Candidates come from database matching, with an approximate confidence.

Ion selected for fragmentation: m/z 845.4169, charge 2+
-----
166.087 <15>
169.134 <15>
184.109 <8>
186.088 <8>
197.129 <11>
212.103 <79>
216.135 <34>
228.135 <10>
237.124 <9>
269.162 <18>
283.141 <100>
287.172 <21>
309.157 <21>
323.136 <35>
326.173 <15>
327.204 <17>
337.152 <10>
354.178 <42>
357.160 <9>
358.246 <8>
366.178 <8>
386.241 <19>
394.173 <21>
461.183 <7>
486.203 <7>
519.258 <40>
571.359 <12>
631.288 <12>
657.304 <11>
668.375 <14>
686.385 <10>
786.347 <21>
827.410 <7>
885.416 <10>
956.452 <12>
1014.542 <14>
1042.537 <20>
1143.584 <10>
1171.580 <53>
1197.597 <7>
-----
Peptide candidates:
* SKAVGKDC[Carbamidomethyl]PVEPNAAF | 99%
Formula: C73H116N20O24S; Calculated mass: 1688.8192 Da; Error: +0.0 ppm; Bonds covered: 9 of 15; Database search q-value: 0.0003; From protein: Glutamate dehydrogenase (gdh-1, Q23621); Protein's organism: Caenorhabditis elegans; Measured neutral mass: 1688.819 Da; Order taken from the database: S1-K2, G5-K6, C8-V10, P12-A14
Marked peaks:
-----
166.087 <15> y1
169.134 <15> unknown
184.109 <8> unknown
186.088 <8> unknown
197.129 <11> unknown
212.103 <79> unknown
216.135 <34> b2
228.135 <10> internal-AVG
237.124 <9> y2
269.162 <18> b3-H2O
283.141 <100> internal-PNA
287.172 <21> b3
309.157 <21> unknown
323.136 <35> unknown
326.173 <15> internal-PVE
327.204 <17> unknown
337.152 <10> unknown
354.178 <42> internal-PNAA
357.160 <9> internal-C[Carbamidomethyl]PV
358.246 <8> a4
366.178 <8> unknown
386.241 <19> b4
394.173 <21> unknown
461.183 <7> internal-GKDC[Carbamidomethyl]
486.203 <7> internal-C[Carbamidomethyl]PVE
519.258 <40> y5
571.359 <12> b6
631.288 <12> unknown
657.304 <11> unknown
668.375 <14> b7-H2O
686.385 <10> b7
786.347 <21> unknown
827.410 <7> unknown
885.416 <10> unknown
956.452 <12> unknown
1014.542 <14> a10
1042.537 <20> b10
1143.584 <10> a11
1171.580 <53> b11
1197.597 <7> unknown
-----

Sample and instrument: Organism: Caenorhabditis elegans. The sample: strain: syp-4::ha(ie29); gfp::cosa-1(meIs8); genotype: HA-tagged SYP-4, GFP-tagged COSA-1; material: meiotic nuclei from germline; time: young adult (48 hours after L1); medium: peptone-enriched nematode growth medium with E. coli OP50; treatment: bait: anti-HA antibody (SYP-4::HA); extract: anti-HA immunoprecipitation, in-gel digestion. Digest: chymotrypsin.